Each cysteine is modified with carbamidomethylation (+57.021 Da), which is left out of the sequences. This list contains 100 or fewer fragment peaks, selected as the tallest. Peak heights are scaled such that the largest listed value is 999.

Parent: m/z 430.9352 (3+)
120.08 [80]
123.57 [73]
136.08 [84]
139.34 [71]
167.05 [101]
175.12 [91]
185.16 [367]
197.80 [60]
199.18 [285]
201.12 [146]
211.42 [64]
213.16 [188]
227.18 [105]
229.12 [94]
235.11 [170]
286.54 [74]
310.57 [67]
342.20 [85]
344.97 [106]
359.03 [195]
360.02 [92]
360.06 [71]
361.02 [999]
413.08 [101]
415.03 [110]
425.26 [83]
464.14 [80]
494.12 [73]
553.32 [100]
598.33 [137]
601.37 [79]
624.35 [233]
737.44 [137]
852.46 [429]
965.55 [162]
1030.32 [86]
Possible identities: {"VLLLDIAQHLR": 0.99}
Mods: none
Elemental formula: C59H103N17O15
Bond coverage: 8 of 10
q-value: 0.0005
Fragment assignments:
175.12: y1
185.16: a2
213.16: b2
342.20: internal-LLD
425.26: y3
553.32: y4
624.35: y5
737.44: y6
852.46: y7
965.55: y8

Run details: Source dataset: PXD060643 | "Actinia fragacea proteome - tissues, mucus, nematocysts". The sample was taken from Actinia fragacea. Conditions of this sample: extract: SDT buffer protein extract, trypsin digest. The protease here was trypsin. Instrument = Q Exactive HF.